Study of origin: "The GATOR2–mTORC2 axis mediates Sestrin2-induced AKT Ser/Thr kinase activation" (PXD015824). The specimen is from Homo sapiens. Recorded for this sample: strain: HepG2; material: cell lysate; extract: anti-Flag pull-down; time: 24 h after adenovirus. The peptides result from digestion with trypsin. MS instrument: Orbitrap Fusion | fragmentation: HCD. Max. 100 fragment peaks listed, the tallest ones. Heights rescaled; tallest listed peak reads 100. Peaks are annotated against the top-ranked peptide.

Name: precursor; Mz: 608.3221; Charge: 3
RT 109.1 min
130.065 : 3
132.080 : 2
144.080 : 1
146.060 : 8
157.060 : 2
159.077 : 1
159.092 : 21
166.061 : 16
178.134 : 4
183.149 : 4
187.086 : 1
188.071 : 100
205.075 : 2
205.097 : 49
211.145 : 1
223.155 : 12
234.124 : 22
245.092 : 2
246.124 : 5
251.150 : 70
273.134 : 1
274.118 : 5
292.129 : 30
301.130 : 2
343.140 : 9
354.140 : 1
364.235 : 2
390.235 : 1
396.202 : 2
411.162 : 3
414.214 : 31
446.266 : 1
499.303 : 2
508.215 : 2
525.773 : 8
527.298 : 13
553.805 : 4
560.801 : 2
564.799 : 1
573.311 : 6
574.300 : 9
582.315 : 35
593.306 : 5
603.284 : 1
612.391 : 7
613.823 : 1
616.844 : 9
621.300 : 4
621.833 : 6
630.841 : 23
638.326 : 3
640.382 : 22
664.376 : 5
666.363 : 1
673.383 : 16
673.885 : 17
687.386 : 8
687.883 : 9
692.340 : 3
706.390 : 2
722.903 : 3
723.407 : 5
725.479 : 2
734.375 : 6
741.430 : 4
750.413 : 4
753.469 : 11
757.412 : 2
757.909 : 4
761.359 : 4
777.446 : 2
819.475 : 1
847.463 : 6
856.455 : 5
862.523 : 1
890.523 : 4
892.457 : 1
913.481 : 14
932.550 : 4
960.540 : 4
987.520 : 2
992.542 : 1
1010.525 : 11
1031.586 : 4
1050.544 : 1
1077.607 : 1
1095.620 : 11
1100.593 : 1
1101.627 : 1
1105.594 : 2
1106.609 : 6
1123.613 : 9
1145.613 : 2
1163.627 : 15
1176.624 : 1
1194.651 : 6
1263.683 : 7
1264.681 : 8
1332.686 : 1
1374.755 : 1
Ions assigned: AS internal at 159.08; imm. W at 159.09; PL-CO internal at 183.15; y1-H2O at 187.09; y1 at 205.10; PL internal at 211.15; a2 at 223.16; b2 at 251.15; HY-CO internal at 273.13; y2-H2O at 274.12; y2 at 292.13; HY internal at 301.13; HTD internal at 354.14; LLH internal at 364.24; b3-H2O at 396.20; HTDG internal at 411.16; b3 at 414.21; a4 at 499.30; b4 at 527.30; b9++ at 553.81; b10-H2O++ at 573.31; b10++ at 582.32; a5 at 612.39; b11-H2O++ at 621.83; b11++ at 630.84; b5 at 640.38; b12++ at 687.39; b12++ isotope at 687.88; b13++ at 722.90; b13++ isotope at 723.41; b6 at 753.47; b14-H2O++ at 757.41; b7 at 890.52; b9 at 1106.61; b10-H2O at 1145.61; b10 at 1163.63
Peptide: LHYLLLHTDGPLASSW - 0.99
Molecular formula: C86H127N21O23
Matched intensity: 51%
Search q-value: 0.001
Residues the ladder does not order: L1-H2, T8-D9